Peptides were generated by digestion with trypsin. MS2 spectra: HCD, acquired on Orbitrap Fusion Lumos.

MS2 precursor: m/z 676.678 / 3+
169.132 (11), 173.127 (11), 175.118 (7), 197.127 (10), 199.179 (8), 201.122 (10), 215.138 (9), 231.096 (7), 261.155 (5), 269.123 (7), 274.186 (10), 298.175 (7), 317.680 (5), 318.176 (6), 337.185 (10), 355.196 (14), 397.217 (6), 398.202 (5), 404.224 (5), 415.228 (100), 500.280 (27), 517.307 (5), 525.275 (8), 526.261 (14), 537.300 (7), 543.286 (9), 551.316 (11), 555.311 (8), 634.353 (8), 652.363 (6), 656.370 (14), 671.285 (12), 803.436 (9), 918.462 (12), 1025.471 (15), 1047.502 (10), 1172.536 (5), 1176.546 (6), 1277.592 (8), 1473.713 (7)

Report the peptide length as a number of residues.
19 residues.

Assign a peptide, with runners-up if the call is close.
VTPVGTPVTEEDFLQPGNK
Estimated confidence: secure, 99%

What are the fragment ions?
  169.132 internal PV-CO
  173.127 a2
  197.127 internal PV
  201.122 b2
  231.096 internal TE
  261.155 y2
  269.123 internal PGN
  298.175 b3
  318.176 y3
  355.196 internal TPVG
  397.217 y4-H2O
  398.202 y4-NH3
  415.228 y4
  526.261 y5-NH3
  537.300 b6-H2O
  543.286 y5
  551.316 internal PVGTPV
  555.311 b6
  634.353 b7-H2O
  652.363 b7
  656.370 y6
  671.285 internal PVTEED
  803.436 y7
  918.462 y8
  1047.502 y9
  1176.546 y10
  1277.592 y11
  1473.713 y13

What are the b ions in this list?
b2, b3, b6 and b7.